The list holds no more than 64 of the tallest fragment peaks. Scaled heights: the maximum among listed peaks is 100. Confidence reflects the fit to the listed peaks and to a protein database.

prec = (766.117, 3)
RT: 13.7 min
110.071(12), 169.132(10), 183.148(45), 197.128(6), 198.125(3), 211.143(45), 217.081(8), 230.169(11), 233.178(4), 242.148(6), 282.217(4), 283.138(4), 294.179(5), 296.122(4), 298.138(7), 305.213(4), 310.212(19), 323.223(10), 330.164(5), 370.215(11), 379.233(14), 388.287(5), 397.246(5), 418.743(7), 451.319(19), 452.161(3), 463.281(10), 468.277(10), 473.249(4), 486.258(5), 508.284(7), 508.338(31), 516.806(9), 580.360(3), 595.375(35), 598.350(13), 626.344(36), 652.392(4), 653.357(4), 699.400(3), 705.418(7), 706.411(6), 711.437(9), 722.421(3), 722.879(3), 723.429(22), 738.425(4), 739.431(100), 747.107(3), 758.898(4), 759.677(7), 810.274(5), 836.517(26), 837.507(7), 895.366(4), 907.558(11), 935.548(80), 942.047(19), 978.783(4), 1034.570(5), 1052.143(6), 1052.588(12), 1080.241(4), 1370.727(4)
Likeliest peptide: [TMTpro]-GTYIPVPIVSELQSGK[TMTpro] (very high, 99%)
Modified residues: a TMTpro tag on the N-terminus and a TMTpro tag on K16
Formula: C93[13C]14H176N20[15N]4O30
Bond coverage: 10 of 15
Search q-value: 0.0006
Protein: Coagulation factor XIII A chain (F13A1, P00488)
Location: 115-130
Order not fixed by the main ion series: G1-T2, P5-V6, P7-V9, S10-E11
Annotation:
mz,ion
169.13,int. PV-CO
183.15,int. IP-CO
197.13,int. PV
211.14,int. IP
217.08,int. SE
242.15,int. LQ
294.18,int. PVP
305.21,intact tag
310.21,int. IPV
330.16,int. SEL
397.25,int. PIVS
451.32,y1
463.28,b2
508.34,y2
595.38,y3
598.35,a3
626.34,b3
705.42,y4-H2O
706.41,y4-NH3
711.44,a4
722.42,y11-NH3^2
723.43,y4
739.43,b4
836.52,y5
907.56,a6
935.55,b6
1034.57,y7-H2O
1052.59,y7

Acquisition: Species sampled: Homo sapiens. Conditions of this sample: run type: fraction series; material: spinal cord tissue; extract: high-pH reversed-phase peptide fraction; fraction: 25. The protease here was trypsin. Mass spectrometer Orbitrap Astral, fragmentation HCD.